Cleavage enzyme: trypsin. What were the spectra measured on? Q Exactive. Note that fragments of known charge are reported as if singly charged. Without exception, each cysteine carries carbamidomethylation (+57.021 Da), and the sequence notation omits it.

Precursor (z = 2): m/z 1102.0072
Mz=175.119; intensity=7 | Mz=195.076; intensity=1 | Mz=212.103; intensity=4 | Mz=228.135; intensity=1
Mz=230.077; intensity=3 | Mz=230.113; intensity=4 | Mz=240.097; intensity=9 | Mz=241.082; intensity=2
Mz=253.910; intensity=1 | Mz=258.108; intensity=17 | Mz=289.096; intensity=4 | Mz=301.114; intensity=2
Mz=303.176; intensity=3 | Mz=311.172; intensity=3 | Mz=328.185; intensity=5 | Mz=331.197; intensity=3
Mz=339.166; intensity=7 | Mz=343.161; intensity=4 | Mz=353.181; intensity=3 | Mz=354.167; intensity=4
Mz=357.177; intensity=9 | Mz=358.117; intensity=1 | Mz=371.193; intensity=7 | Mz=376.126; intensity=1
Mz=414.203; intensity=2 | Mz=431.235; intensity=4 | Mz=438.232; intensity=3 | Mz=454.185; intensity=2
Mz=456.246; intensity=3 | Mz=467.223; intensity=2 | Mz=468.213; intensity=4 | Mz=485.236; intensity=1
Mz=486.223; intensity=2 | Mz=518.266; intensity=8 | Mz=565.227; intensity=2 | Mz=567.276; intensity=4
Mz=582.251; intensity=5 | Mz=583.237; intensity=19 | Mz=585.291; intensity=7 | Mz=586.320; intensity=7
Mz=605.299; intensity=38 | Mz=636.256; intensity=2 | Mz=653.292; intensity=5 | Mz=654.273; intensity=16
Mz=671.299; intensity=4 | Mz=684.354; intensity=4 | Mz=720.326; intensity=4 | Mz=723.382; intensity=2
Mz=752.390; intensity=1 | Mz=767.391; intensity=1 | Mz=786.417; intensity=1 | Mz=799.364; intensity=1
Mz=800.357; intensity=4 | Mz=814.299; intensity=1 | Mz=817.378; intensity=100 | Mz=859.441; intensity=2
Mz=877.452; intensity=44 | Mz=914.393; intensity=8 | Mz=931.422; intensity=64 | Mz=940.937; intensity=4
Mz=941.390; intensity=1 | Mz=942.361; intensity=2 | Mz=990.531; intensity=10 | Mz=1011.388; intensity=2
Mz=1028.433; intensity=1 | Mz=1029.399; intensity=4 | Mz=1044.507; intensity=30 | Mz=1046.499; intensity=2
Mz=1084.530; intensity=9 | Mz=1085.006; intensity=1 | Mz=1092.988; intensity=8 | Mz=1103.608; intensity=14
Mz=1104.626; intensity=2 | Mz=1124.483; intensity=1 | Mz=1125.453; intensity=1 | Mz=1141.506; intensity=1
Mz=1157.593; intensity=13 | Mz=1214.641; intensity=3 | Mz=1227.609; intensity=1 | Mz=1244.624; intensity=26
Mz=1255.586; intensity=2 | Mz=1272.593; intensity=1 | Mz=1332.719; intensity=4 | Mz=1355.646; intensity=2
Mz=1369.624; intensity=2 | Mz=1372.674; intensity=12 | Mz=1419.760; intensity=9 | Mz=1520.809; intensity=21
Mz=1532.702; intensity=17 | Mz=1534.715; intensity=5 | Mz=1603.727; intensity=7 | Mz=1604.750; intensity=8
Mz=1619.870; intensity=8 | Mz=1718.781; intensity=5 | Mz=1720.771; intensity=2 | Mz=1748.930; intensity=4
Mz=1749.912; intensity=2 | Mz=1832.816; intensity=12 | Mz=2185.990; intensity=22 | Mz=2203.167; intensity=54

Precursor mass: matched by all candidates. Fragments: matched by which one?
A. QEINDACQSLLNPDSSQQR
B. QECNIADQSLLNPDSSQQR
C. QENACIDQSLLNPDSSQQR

QEINDACQSLLNPDSSQQR (A). Matching the b and y ions to the spectrum gives 21 for A, 14 for B and 14 for C.

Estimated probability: 99%
Peak identities:
175.119,y1+
303.176,y2+
431.235,y3+
518.266,y4+
605.299,y5+
720.326,y6+
817.378,y7+
931.422,y8+
1044.507,y9+
1157.593,y10+
1244.624,y11+
1372.674,y12+
1532.702,y13+
1603.727,y14+
1718.781,y15+
1832.816,y16+
258.108,b2+
371.193,b3+
485.236,b4+
671.299,b6+
1272.593,b11+
414.203,y3-NH3+
799.364,y7-H2O+
800.357,y7-NH3+
914.393,y8-NH3+
1227.609,y11-NH3+
1355.646,y12-NH3+
240.097,b2-H2O+
241.082,b2-NH3+
353.181,b3-H2O+
354.167,b3-NH3+
467.223,b4-H2O+
468.213,b4-NH3+
582.251,b5-H2O+
583.237,b5-NH3+
653.292,b6-H2O+
654.273,b6-NH3+
814.299,b7-NH3+
942.361,b8-NH3+
1029.399,b9-NH3+
1141.506,b10-H2O+
230.113,a2+
1092.988,prec-H2O++
212.103,int. NP
228.135,int. IN
230.077,int. ND
289.096,int. CQ
301.114,int. NDA
339.166,int. EIN-H2O
343.161,int. IND
357.177,int. EIN
358.117,int. CQS-H2O
376.126,int. CQS